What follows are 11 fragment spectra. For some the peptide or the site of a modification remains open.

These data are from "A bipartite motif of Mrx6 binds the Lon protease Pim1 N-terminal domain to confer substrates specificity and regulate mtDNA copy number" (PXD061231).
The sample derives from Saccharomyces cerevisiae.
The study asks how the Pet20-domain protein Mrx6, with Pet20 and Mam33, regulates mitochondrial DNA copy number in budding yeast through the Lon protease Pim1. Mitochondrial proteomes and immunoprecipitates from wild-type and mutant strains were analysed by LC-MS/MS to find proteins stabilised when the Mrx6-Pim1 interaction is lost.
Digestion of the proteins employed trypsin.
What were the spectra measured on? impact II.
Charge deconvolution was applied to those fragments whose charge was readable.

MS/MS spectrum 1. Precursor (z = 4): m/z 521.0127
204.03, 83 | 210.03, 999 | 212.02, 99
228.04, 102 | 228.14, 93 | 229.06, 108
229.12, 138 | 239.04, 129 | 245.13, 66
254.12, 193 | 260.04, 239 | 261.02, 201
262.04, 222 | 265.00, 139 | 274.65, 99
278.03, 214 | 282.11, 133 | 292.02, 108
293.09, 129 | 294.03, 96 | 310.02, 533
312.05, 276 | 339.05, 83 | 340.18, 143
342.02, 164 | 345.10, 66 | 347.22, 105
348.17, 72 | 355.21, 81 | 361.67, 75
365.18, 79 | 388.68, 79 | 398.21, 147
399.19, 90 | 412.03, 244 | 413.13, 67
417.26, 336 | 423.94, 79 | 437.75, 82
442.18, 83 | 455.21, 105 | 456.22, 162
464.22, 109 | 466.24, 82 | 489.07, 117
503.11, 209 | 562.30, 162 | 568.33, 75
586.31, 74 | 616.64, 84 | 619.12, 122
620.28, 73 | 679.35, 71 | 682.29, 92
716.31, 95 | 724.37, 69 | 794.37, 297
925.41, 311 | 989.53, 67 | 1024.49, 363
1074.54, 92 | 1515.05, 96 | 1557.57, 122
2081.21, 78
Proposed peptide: NMLNKDIEVVMDDFGKGR (prob. 0.90)
Mass error: +6.5 ppm
Assigned peaks:
204.03, 83 ? | 210.03, 999 ? | 212.02, 99 ?
228.04, 102 ? | 228.14, 93 ? | 229.06, 108 b2-NH3
229.12, 138 ? | 239.04, 129 ? | 245.13, 66 ?
254.12, 193 ? | 260.04, 239 ? | 261.02, 201 ?
262.04, 222 ? | 265.00, 139 ? | 274.65, 99 ?
278.03, 214 ? | 282.11, 133 ? | 292.02, 108 ?
293.09, 129 ? | 294.03, 96 ? | 310.02, 533 ?
312.05, 276 ? | 339.05, 83 ? | 340.18, 143 y6 2+
342.02, 164 ? | 345.10, 66 ? | 347.22, 105 ?
348.17, 72 ? | 355.21, 81 ? | 361.67, 75 ?
365.18, 79 ? | 388.68, 79 y7-H2O 2+ | 398.21, 147 ?
399.19, 90 ? | 412.03, 244 ? | 413.13, 67 ?
417.26, 336 y4 | 423.94, 79 ? | 437.75, 82 ?
442.18, 83 ? | 455.21, 105 b4-H2O | 456.22, 162 ?
464.22, 109 ? | 466.24, 82 ? | 489.07, 117 ?
503.11, 209 ? | 562.30, 162 ? | 568.33, 75 ?
586.31, 74 ? | 616.64, 84 ? | 619.12, 122 ?
620.28, 73 ? | 679.35, 71 y6 | 682.29, 92 ?
716.31, 95 ? | 724.37, 69 ? | 794.37, 297 y7
925.41, 311 y8 | 989.53, 67 ? | 1024.49, 363 y9
1074.54, 92 ? | 1515.05, 96 ? | 1557.57, 122 ?
2081.21, 78 ?

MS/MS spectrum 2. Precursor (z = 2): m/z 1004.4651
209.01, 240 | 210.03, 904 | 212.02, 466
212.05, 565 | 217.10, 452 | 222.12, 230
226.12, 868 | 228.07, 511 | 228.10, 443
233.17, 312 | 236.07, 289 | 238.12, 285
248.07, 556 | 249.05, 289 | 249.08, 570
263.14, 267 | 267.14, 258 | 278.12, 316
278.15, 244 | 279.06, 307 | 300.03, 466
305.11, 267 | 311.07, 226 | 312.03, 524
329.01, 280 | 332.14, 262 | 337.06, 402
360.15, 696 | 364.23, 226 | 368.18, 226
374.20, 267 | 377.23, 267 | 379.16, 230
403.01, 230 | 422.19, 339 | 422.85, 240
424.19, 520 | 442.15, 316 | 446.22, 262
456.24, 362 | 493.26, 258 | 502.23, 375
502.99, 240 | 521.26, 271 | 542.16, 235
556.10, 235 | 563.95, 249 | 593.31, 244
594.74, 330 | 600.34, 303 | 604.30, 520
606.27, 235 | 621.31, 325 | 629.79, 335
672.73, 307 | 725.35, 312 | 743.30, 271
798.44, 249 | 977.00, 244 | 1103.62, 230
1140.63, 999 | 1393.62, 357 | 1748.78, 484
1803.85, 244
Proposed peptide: IEPQFFEFASSSSTSTDK (prob. 0.60)
Assigned peaks:
209.01, 240 ? | 210.03, 904 ? | 212.02, 466 ?
212.05, 565 ? | 217.10, 452 ? | 222.12, 230 ?
226.12, 868 ? | 228.07, 511 ? | 228.10, 443 ?
233.17, 312 ? | 236.07, 289 ? | 238.12, 285 ?
248.07, 556 ? | 249.05, 289 ? | 249.08, 570 ?
263.14, 267 ? | 267.14, 258 ? | 278.12, 316 ?
278.15, 244 ? | 279.06, 307 ? | 300.03, 466 ?
305.11, 267 ? | 311.07, 226 ? | 312.03, 524 ?
329.01, 280 ? | 332.14, 262 ? | 337.06, 402 ?
360.15, 696 ? | 364.23, 226 ? | 368.18, 226 ?
374.20, 267 ? | 377.23, 267 ? | 379.16, 230 ?
403.01, 230 ? | 422.19, 339 ? | 422.85, 240 ?
424.19, 520 ? | 442.15, 316 ? | 446.22, 262 ?
456.24, 362 ? | 493.26, 258 ? | 502.23, 375 ?
502.99, 240 ? | 521.26, 271 ? | 542.16, 235 ?
556.10, 235 ? | 563.95, 249 ? | 593.31, 244 ?
594.74, 330 ? | 600.34, 303 ? | 604.30, 520 ?
606.27, 235 ? | 621.31, 325 ? | 629.79, 335 ?
672.73, 307 ? | 725.35, 312 ? | 743.30, 271 ?
798.44, 249 ? | 977.00, 244 ? | 1103.62, 230 ?
1140.63, 999 ? | 1393.62, 357 y13 | 1748.78, 484 y16-NH3
1803.85, 244 ?

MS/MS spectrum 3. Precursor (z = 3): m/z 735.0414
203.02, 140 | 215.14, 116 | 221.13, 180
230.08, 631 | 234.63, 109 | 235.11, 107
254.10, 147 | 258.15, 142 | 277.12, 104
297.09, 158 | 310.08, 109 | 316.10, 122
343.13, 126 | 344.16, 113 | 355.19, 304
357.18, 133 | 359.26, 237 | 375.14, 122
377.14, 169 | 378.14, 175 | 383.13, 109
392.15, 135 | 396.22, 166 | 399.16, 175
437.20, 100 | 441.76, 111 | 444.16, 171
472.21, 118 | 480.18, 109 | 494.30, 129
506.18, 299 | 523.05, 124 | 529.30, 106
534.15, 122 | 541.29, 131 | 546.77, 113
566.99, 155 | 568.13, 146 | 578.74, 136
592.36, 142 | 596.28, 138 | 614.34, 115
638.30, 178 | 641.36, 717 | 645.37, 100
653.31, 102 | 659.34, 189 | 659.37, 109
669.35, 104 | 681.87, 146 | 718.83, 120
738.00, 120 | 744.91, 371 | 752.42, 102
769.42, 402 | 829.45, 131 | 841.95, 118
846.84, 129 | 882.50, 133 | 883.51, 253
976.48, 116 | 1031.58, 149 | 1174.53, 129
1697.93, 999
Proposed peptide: DNFEPLKQDSFLQFLSFK (prob. 0.90)
Mass error: +1.2 ppm
Assigned peaks:
203.02, 140 ? | 215.14, 116 ? | 221.13, 180 ?
230.08, 631 b2 | 234.63, 109 ? | 235.11, 107 ?
254.10, 147 ? | 258.15, 142 ? | 277.12, 104 ?
297.09, 158 ? | 310.08, 109 ? | 316.10, 122 ?
343.13, 126 ? | 344.16, 113 ? | 355.19, 304 ?
357.18, 133 ? | 359.26, 237 ? | 375.14, 122 ?
377.14, 169 b3 | 378.14, 175 ? | 383.13, 109 ?
392.15, 135 ? | 396.22, 166 ? | 399.16, 175 ?
437.20, 100 ? | 441.76, 111 y7 2+ | 444.16, 171 ?
472.21, 118 ? | 480.18, 109 ? | 494.30, 129 y4
506.18, 299 b4 | 523.05, 124 ? | 529.30, 106 ?
534.15, 122 ? | 541.29, 131 ? | 546.77, 113 ?
566.99, 155 ? | 568.13, 146 ? | 578.74, 136 ?
592.36, 142 ? | 596.28, 138 ? | 614.34, 115 ?
638.30, 178 ? | 641.36, 717 y5 | 645.37, 100 ?
653.31, 102 ? | 659.34, 189 ? | 659.37, 109 ?
669.35, 104 int PLKQDS | 681.87, 146 ? | 718.83, 120 ?
738.00, 120 ? | 744.91, 371 ? | 752.42, 102 ?
769.42, 402 y6 | 829.45, 131 ? | 841.95, 118 ?
846.84, 129 ? | 882.50, 133 y7 | 883.51, 253 ?
976.48, 116 ? | 1031.58, 149 ? | 1174.53, 129 b10
1697.93, 999 y14

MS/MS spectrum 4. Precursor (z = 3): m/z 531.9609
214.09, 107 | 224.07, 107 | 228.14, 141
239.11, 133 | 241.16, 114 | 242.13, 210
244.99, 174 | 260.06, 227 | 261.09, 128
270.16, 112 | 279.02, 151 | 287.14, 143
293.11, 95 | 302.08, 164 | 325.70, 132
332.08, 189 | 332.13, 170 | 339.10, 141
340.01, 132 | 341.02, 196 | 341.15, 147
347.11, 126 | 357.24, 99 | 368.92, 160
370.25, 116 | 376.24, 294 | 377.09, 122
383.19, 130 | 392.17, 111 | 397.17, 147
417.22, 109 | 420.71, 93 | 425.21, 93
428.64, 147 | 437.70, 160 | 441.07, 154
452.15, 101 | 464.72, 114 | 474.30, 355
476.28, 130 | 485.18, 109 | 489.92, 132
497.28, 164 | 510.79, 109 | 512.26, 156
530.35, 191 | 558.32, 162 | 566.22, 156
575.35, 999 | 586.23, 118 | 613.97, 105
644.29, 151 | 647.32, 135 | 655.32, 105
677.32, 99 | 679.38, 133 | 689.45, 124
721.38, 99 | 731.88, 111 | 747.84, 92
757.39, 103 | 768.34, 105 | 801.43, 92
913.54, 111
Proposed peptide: FSAMEINLITSLVR (prob. 0.60)
Assigned peaks:
214.09, 107 ? | 224.07, 107 ? | 228.14, 141 ?
239.11, 133 ? | 241.16, 114 ? | 242.13, 210 ?
244.99, 174 ? | 260.06, 227 ? | 261.09, 128 ?
270.16, 112 ? | 279.02, 151 ? | 287.14, 143 ?
293.11, 95 ? | 302.08, 164 ? | 325.70, 132 ?
332.08, 189 ? | 332.13, 170 ? | 339.10, 141 ?
340.01, 132 ? | 341.02, 196 ? | 341.15, 147 ?
347.11, 126 ? | 357.24, 99 ? | 368.92, 160 ?
370.25, 116 y3-NH3 | 376.24, 294 ? | 377.09, 122 ?
383.19, 130 ? | 392.17, 111 ? | 397.17, 147 ?
417.22, 109 ? | 420.71, 93 ? | 425.21, 93 ?
428.64, 147 ? | 437.70, 160 ? | 441.07, 154 ?
452.15, 101 ? | 464.72, 114 ? | 474.30, 355 y4
476.28, 130 ? | 485.18, 109 ? | 489.92, 132 ?
497.28, 164 ? | 510.79, 109 ? | 512.26, 156 ?
530.35, 191 ? | 558.32, 162 y5-NH3 | 566.22, 156 b5
575.35, 999 y5 | 586.23, 118 ? | 613.97, 105 ?
644.29, 151 ? | 647.32, 135 ? | 655.32, 105 ?
677.32, 99 ? | 679.38, 133 ? | 689.45, 124 ?
721.38, 99 ? | 731.88, 111 ? | 747.84, 92 ?
757.39, 103 ? | 768.34, 105 ? | 801.43, 92 ?
913.54, 111 ?

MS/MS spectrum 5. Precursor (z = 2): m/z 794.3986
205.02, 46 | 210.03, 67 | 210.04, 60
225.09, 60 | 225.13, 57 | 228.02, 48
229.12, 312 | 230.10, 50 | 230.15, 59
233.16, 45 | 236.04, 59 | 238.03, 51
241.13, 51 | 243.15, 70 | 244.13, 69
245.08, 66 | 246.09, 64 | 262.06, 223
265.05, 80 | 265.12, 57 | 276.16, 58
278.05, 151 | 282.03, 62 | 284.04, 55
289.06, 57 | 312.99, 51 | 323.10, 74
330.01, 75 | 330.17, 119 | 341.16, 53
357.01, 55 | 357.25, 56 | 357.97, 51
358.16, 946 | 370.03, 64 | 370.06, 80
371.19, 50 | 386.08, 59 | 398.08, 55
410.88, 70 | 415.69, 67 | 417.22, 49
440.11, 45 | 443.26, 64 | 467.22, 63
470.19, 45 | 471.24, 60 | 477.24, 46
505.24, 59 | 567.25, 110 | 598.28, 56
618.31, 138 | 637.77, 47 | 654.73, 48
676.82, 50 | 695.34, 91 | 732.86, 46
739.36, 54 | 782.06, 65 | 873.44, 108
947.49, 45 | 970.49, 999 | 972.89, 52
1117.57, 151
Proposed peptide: IDELFPPNEEKEK (prob. 0.99)
Mass error: -0.1 ppm
Assigned peaks:
205.02, 46 ? | 210.03, 67 ? | 210.04, 60 ?
225.09, 60 ? | 225.13, 57 ? | 228.02, 48 ?
229.12, 312 b2 | 230.10, 50 ? | 230.15, 59 ?
233.16, 45 ? | 236.04, 59 ? | 238.03, 51 ?
241.13, 51 ? | 243.15, 70 ? | 244.13, 69 ?
245.08, 66 ? | 246.09, 64 ? | 262.06, 223 ?
265.05, 80 ? | 265.12, 57 ? | 276.16, 58 y2
278.05, 151 ? | 282.03, 62 ? | 284.04, 55 ?
289.06, 57 ? | 312.99, 51 ? | 323.10, 74 ?
330.01, 75 ? | 330.17, 119 a3 | 341.16, 53 ?
357.01, 55 ? | 357.25, 56 ? | 357.97, 51 ?
358.16, 946 b3 | 370.03, 64 ? | 370.06, 80 ?
371.19, 50 ? | 386.08, 59 ? | 398.08, 55 ?
410.88, 70 ? | 415.69, 67 ? | 417.22, 49 ?
440.11, 45 ? | 443.26, 64 ? | 467.22, 63 ?
470.19, 45 int PNEE | 471.24, 60 b4 | 477.24, 46 ?
505.24, 59 ? | 567.25, 110 ? | 598.28, 56 ?
618.31, 138 b5 | 637.77, 47 ? | 654.73, 48 ?
676.82, 50 ? | 695.34, 91 int PPNEEK | 732.86, 46 ?
739.36, 54 ? | 782.06, 65 ? | 873.44, 108 y7
947.49, 45 ? | 970.49, 999 y8 | 972.89, 52 ?
1117.57, 151 y9

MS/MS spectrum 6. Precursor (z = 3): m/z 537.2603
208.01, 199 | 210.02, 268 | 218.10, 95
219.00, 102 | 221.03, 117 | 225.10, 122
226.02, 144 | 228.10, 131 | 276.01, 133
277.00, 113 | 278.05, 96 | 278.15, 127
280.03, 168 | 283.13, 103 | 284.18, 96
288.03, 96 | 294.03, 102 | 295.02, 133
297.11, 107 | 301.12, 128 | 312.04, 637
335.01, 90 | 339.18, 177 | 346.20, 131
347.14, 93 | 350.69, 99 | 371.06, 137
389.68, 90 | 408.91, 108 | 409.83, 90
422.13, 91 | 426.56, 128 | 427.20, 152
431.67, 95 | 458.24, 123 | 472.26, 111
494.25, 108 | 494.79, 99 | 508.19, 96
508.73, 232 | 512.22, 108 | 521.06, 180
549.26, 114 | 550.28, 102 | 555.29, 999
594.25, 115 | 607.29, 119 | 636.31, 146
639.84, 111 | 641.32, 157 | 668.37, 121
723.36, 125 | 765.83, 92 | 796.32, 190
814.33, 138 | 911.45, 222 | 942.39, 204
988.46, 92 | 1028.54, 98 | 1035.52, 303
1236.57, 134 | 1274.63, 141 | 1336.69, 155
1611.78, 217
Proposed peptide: ESIHSMEQLPSSHK (prob. 0.90)
Mass error: +1.5 ppm
Assigned peaks:
208.01, 199 ? | 210.02, 268 ? | 218.10, 95 ?
219.00, 102 ? | 221.03, 117 ? | 225.10, 122 ?
226.02, 144 ? | 228.10, 131 ? | 276.01, 133 ?
277.00, 113 ? | 278.05, 96 ? | 278.15, 127 y5 2+
280.03, 168 ? | 283.13, 103 ? | 284.18, 96 ?
288.03, 96 ? | 294.03, 102 ? | 295.02, 133 ?
297.11, 107 ? | 301.12, 128 ? | 312.04, 637 ?
335.01, 90 ? | 339.18, 177 ? | 346.20, 131 ?
347.14, 93 ? | 350.69, 99 ? | 371.06, 137 ?
389.68, 90 ? | 408.91, 108 ? | 409.83, 90 ?
422.13, 91 ? | 426.56, 128 ? | 427.20, 152 ?
431.67, 95 ? | 458.24, 123 y4 | 472.26, 111 ?
494.25, 108 y13 3+ | 494.79, 99 ? | 508.19, 96 ?
508.73, 232 ? | 512.22, 108 ? | 521.06, 180 ?
549.26, 114 ? | 550.28, 102 ? | 555.29, 999 y5
594.25, 115 ? | 607.29, 119 ? | 636.31, 146 ?
639.84, 111 ? | 641.32, 157 ? | 668.37, 121 y6
723.36, 125 ? | 765.83, 92 ? | 796.32, 190 b7-H2O
814.33, 138 b7 | 911.45, 222 ? | 942.39, 204 b8
988.46, 92 ? | 1028.54, 98 ? | 1035.52, 303 ?
1236.57, 134 ? | 1274.63, 141 ? | 1336.69, 155 ?
1611.78, 217 ?

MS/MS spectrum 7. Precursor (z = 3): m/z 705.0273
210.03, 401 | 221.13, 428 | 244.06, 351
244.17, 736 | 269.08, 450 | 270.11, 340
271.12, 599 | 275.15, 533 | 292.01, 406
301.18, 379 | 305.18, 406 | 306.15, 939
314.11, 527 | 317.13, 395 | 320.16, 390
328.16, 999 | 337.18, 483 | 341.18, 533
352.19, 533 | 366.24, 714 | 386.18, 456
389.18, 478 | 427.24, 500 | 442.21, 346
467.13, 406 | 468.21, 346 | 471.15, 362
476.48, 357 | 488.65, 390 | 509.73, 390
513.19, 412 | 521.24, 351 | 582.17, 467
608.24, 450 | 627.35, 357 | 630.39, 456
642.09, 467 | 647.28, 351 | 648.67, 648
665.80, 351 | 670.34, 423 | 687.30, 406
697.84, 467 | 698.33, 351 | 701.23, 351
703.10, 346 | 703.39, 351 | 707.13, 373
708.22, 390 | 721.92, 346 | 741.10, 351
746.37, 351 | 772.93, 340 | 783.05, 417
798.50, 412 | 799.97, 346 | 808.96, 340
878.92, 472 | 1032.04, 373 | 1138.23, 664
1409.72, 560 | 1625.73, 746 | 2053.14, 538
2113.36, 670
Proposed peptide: NQELDDGSLDDLLSQIIPK (prob. 0.60)
Assigned peaks:
210.03, 401 ? | 221.13, 428 ? | 244.06, 351 ?
244.17, 736 y2 | 269.08, 450 ? | 270.11, 340 ?
271.12, 599 ? | 275.15, 533 ? | 292.01, 406 ?
301.18, 379 ? | 305.18, 406 ? | 306.15, 939 ?
314.11, 527 ? | 317.13, 395 ? | 320.16, 390 ?
328.16, 999 ? | 337.18, 483 ? | 341.18, 533 ?
352.19, 533 ? | 366.24, 714 ? | 386.18, 456 ?
389.18, 478 ? | 427.24, 500 ? | 442.21, 346 ?
467.13, 406 ? | 468.21, 346 b4-NH3 | 471.15, 362 ?
476.48, 357 ? | 488.65, 390 ? | 509.73, 390 ?
513.19, 412 ? | 521.24, 351 ? | 582.17, 467 ?
608.24, 450 ? | 627.35, 357 ? | 630.39, 456 ?
642.09, 467 ? | 647.28, 351 ? | 648.67, 648 ?
665.80, 351 ? | 670.34, 423 ? | 687.30, 406 ?
697.84, 467 ? | 698.33, 351 ? | 701.23, 351 ?
703.10, 346 ? | 703.39, 351 ? | 707.13, 373 ?
708.22, 390 ? | 721.92, 346 ? | 741.10, 351 ?
746.37, 351 ? | 772.93, 340 ? | 783.05, 417 ?
798.50, 412 y7 | 799.97, 346 ? | 808.96, 340 ?
878.92, 472 ? | 1032.04, 373 ? | 1138.23, 664 ?
1409.72, 560 ? | 1625.73, 746 b15-H2O | 2053.14, 538 ?
2113.36, 670 ?

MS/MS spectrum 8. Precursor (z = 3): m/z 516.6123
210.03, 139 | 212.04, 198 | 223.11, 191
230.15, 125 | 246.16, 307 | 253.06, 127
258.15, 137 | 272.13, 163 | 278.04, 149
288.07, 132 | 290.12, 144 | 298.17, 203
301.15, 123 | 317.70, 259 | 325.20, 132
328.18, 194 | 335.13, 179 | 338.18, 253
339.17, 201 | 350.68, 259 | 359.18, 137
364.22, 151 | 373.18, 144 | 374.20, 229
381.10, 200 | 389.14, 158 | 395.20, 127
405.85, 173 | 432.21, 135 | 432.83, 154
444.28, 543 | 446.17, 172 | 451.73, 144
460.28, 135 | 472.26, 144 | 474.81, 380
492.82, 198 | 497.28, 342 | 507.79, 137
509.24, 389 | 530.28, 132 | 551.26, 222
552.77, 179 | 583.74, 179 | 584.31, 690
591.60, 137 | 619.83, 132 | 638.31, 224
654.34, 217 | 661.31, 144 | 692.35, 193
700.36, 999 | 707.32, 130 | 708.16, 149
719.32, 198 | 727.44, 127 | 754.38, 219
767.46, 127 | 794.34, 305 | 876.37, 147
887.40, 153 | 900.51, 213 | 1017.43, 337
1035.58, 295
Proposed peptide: RPATASPLYM[Oxidation]PVTK (prob. 0.90)
Mass error: -1.7 ppm
Assigned peaks:
210.03, 139 ? | 212.04, 198 ? | 223.11, 191 ?
230.15, 125 y2-H2O | 246.16, 307 ? | 253.06, 127 ?
258.15, 137 ? | 272.13, 163 ? | 278.04, 149 ?
288.07, 132 ? | 290.12, 144 ? | 298.17, 203 ?
301.15, 123 ? | 317.70, 259 ? | 325.20, 132 b3
328.18, 194 ? | 335.13, 179 ? | 338.18, 253 ?
339.17, 201 ? | 350.68, 259 ? | 359.18, 137 ?
364.22, 151 ? | 373.18, 144 ? | 374.20, 229 ?
381.10, 200 ? | 389.14, 158 ? | 395.20, 127 ?
405.85, 173 ? | 432.21, 135 ? | 432.83, 154 ?
444.28, 543 y4 | 446.17, 172 ? | 451.73, 144 ?
460.28, 135 ? | 472.26, 144 ? | 474.81, 380 ?
492.82, 198 ? | 497.28, 342 b5 | 507.79, 137 ?
509.24, 389 ? | 530.28, 132 ? | 551.26, 222 ?
552.77, 179 ? | 583.74, 179 ? | 584.31, 690 b6
591.60, 137 ? | 619.83, 132 ? | 638.31, 224 ?
654.34, 217 ? | 661.31, 144 ? | 692.35, 193 b13-H2O 2+
700.36, 999 ? | 707.32, 130 ? | 708.16, 149 ?
719.32, 198 ? | 727.44, 127 ? | 754.38, 219 y6
767.46, 127 ? | 794.34, 305 ? | 876.37, 147 ?
887.40, 153 ? | 900.51, 213 ? | 1017.43, 337 ?
1035.58, 295 ?

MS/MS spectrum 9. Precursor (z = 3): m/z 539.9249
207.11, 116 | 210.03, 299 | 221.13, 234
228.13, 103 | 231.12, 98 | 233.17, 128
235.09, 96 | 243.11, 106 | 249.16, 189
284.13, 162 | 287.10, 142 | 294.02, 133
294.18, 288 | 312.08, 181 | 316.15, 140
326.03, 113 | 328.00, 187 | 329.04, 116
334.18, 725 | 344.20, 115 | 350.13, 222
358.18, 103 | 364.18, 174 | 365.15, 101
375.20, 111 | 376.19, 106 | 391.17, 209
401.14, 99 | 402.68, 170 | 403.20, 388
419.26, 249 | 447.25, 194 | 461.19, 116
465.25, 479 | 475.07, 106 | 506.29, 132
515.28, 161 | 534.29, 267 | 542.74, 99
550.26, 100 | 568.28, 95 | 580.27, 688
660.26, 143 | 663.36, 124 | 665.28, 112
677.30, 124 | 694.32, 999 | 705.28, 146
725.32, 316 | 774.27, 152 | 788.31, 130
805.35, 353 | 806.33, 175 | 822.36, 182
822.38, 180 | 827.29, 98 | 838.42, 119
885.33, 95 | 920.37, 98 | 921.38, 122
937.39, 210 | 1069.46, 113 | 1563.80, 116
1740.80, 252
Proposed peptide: IGYLSFDQNDGNFK (prob. 0.99)
Mass error: +3.6 ppm
Assigned peaks:
207.11, 116 ? | 210.03, 299 ? | 221.13, 234 ?
228.13, 103 ? | 231.12, 98 ? | 233.17, 128 ?
235.09, 96 ? | 243.11, 106 ? | 249.16, 189 ?
284.13, 162 ? | 287.10, 142 int NDG | 294.02, 133 ?
294.18, 288 y2 | 312.08, 181 ? | 316.15, 140 ?
326.03, 113 ? | 328.00, 187 ? | 329.04, 116 ?
334.18, 725 b3 | 344.20, 115 ? | 350.13, 222 int SFD
358.18, 103 ? | 364.18, 174 ? | 365.15, 101 ?
375.20, 111 ? | 376.19, 106 ? | 391.17, 209 ?
401.14, 99 ? | 402.68, 170 y7-H2O 2+ | 403.20, 388 ?
419.26, 249 a4 | 447.25, 194 b4 | 461.19, 116 ?
465.25, 479 y4 | 475.07, 106 ? | 506.29, 132 a5
515.28, 161 ? | 534.29, 267 b5 | 542.74, 99 y9 2+
550.26, 100 ? | 568.28, 95 ? | 580.27, 688 y5
660.26, 143 ? | 663.36, 124 b6-H2O | 665.28, 112 ?
677.30, 124 y6-NH3 | 694.32, 999 y6 | 705.28, 146 ?
725.32, 316 ? | 774.27, 152 ? | 788.31, 130 ?
805.35, 353 y7-NH3 | 806.33, 175 ? | 822.36, 182 ?
822.38, 180 y7 | 827.29, 98 ? | 838.42, 119 ?
885.33, 95 ? | 920.37, 98 y8-NH3 | 921.38, 122 ?
937.39, 210 y8 | 1069.46, 113 ? | 1563.80, 116 ?
1740.80, 252 ?

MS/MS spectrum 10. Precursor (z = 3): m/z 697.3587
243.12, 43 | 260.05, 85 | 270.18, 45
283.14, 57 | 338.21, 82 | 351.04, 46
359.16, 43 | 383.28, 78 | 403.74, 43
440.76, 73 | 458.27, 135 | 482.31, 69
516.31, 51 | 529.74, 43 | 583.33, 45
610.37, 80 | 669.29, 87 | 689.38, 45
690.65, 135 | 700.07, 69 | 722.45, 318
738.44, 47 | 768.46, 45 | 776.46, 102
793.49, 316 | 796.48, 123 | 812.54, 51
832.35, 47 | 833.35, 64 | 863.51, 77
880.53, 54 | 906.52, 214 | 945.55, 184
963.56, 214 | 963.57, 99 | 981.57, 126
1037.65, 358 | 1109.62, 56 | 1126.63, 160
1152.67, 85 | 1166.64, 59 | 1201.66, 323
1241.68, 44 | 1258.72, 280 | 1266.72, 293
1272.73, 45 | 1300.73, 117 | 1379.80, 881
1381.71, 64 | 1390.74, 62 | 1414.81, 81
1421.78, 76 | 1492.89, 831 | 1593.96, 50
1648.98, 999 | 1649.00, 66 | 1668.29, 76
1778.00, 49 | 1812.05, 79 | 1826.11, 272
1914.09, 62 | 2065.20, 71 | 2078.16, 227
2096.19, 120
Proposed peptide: YFQTEYPQSGLFIQLQK (prob. 0.90)
Mass error: +1.1 ppm
Assigned peaks:
243.12, 43 ? | 260.05, 85 ? | 270.18, 45 ?
283.14, 57 a2 | 338.21, 82 ? | 351.04, 46 ?
359.16, 43 ? | 383.28, 78 ? | 403.74, 43 ?
440.76, 73 ? | 458.27, 135 ? | 482.31, 69 ?
516.31, 51 y4 | 529.74, 43 ? | 583.33, 45 ?
610.37, 80 ? | 669.29, 87 b5 | 689.38, 45 ?
690.65, 135 ? | 700.07, 69 ? | 722.45, 318 ?
738.44, 47 ? | 768.46, 45 ? | 776.46, 102 y6
793.49, 316 ? | 796.48, 123 ? | 812.54, 51 ?
832.35, 47 b6 | 833.35, 64 ? | 863.51, 77 ?
880.53, 54 ? | 906.52, 214 ? | 945.55, 184 ?
963.56, 214 ? | 963.57, 99 ? | 981.57, 126 ?
1037.65, 358 ? | 1109.62, 56 ? | 1126.63, 160 ?
1152.67, 85 ? | 1166.64, 59 ? | 1201.66, 323 ?
1241.68, 44 y11-NH3 | 1258.72, 280 y11 | 1266.72, 293 ?
1272.73, 45 ? | 1300.73, 117 ? | 1379.80, 881 ?
1381.71, 64 ? | 1390.74, 62 ? | 1414.81, 81 ?
1421.78, 76 y12 | 1492.89, 831 ? | 1593.96, 50 ?
1648.98, 999 ? | 1649.00, 66 ? | 1668.29, 76 ?
1778.00, 49 ? | 1812.05, 79 ? | 1826.11, 272 ?
1914.09, 62 ? | 2065.20, 71 ? | 2078.16, 227 ?
2096.19, 120 ?

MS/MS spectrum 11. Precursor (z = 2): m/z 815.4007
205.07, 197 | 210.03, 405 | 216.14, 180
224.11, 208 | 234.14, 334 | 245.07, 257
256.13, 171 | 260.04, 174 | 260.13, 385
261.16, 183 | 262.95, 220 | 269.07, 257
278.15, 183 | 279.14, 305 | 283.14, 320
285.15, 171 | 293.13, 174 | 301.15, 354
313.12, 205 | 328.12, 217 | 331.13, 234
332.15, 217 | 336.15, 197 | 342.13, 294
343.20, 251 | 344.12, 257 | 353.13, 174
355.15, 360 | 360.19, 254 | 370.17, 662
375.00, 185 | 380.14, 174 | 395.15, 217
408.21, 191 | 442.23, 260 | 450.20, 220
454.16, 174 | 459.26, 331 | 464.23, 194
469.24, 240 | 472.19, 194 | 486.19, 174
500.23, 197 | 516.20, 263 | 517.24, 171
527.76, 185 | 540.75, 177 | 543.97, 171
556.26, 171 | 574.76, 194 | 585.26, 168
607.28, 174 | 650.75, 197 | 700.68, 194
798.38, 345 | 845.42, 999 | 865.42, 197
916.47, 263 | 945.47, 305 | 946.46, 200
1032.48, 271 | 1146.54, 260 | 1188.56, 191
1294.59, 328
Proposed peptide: VVTNDNAAPEQMVNK (prob. 0.60)
Assigned peaks:
205.07, 197 ? | 210.03, 405 ? | 216.14, 180 ?
224.11, 208 ? | 234.14, 334 ? | 245.07, 257 ?
256.13, 171 ? | 260.04, 174 ? | 260.13, 385 ?
261.16, 183 y2 | 262.95, 220 ? | 269.07, 257 ?
278.15, 183 ? | 279.14, 305 ? | 283.14, 320 ?
285.15, 171 ? | 293.13, 174 ? | 301.15, 354 ?
313.12, 205 ? | 328.12, 217 ? | 331.13, 234 ?
332.15, 217 ? | 336.15, 197 ? | 342.13, 294 ?
343.20, 251 y3-NH3 | 344.12, 257 ? | 353.13, 174 ?
355.15, 360 ? | 360.19, 254 ? | 370.17, 662 ?
375.00, 185 ? | 380.14, 174 ? | 395.15, 217 ?
408.21, 191 ? | 442.23, 260 ? | 450.20, 220 ?
454.16, 174 ? | 459.26, 331 ? | 464.23, 194 ?
469.24, 240 ? | 472.19, 194 ? | 486.19, 174 ?
500.23, 197 ? | 516.20, 263 ? | 517.24, 171 ?
527.76, 185 ? | 540.75, 177 ? | 543.97, 171 ?
556.26, 171 ? | 574.76, 194 ? | 585.26, 168 ?
607.28, 174 ? | 650.75, 197 ? | 700.68, 194 ?
798.38, 345 ? | 845.42, 999 y7 | 865.42, 197 b9-NH3
916.47, 263 y8 | 945.47, 305 ? | 946.46, 200 ?
1032.48, 271 ? | 1146.54, 260 ? | 1188.56, 191 ?
1294.59, 328 ?